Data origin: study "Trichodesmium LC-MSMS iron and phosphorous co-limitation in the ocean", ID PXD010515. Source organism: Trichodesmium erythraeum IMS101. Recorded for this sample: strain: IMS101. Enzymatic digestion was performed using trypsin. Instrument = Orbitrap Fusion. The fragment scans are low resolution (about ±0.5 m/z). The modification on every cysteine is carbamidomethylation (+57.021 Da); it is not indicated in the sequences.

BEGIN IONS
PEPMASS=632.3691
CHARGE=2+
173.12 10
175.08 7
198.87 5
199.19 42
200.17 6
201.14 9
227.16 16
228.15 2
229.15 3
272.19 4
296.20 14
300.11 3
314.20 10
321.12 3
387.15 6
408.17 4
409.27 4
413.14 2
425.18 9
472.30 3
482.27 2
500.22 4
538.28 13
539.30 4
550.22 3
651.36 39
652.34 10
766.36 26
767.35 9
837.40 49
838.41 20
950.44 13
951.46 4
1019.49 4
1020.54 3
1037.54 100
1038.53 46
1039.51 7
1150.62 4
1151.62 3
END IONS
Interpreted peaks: 175.08: y1; 425.18: y3; 538.28: y4; 651.36: y5; 766.36: y6; 837.40: y7; 950.44: y8; 1037.54: y9; 1150.62: y10; 227.16: b2; 314.20: b3; 321.12: y2-NH3; 408.17: y3-NH3; 1019.49: y9-H2O; 296.20: b3-H2O; 199.19: a2; 539.30: y4 iso1; 652.34: y5 iso1; 767.35: y6 iso1; 838.41: y7 iso1; 951.46: y8 iso1; 1038.53: y9 iso1; 1151.62: y10 iso1
Match: LISIADIISYR (0.99)
Modifications: none
Formula: C58H98N14O17
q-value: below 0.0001
Protein match: Riboflavin biosynthesis protein RibBA (ribBA, Q10WC5)
Location: 199-209
Order taken from the database: S9-Y10